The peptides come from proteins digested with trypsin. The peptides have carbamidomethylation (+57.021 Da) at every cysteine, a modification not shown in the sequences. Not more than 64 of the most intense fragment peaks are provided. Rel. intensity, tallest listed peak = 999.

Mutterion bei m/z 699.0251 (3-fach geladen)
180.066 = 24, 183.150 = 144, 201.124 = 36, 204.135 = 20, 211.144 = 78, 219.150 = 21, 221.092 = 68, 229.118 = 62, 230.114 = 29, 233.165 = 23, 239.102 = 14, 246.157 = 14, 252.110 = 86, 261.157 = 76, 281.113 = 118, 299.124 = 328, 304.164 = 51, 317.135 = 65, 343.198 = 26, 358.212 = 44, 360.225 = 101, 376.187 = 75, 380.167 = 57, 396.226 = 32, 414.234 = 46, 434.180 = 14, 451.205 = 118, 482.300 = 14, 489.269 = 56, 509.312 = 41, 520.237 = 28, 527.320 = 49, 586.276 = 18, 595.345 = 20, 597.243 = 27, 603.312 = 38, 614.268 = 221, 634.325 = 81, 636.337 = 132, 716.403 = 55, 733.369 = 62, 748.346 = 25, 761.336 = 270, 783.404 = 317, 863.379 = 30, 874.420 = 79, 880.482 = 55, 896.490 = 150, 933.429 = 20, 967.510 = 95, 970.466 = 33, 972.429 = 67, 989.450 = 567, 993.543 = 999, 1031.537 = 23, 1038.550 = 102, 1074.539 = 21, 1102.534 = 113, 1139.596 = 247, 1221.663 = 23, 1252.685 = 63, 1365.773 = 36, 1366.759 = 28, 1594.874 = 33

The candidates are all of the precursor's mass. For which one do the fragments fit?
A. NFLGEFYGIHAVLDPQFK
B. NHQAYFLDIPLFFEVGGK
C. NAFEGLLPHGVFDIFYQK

Option: B; peptide: NHQAYFLDIPLFFEVGGK. Match counts for b and y ions: 1 for A, 17 for B and 0 for C.

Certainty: secure, 99%
Fragment ions:
y2 204.135
y3 261.157
y4 360.225
y5 489.269
y6 636.337
y7 783.404
y8 896.490
y9 993.543
y11 1221.663
b2 252.110
b3 380.167
b4 451.205
b5 614.268
b6 761.336
b7 874.420
b8 989.450
b9 1102.534
y4-NH3 343.198
b4-NH3 434.180
b5-NH3 597.243
b5-NH3++ 299.124
b8-NH3 972.429
a5 586.276
a9 1074.539
internal IP-CO 183.150
internal LD-CO 201.124
internal IP 211.144
internal LD 229.118
internal PLF 358.212
internal FLD 376.187
internal PLFFE 634.325
Looks chimeric with: FVGLVIDEDNQDDLTDER [z=3] - b3 304.164, y4 520.237, y6 748.346, y7 863.379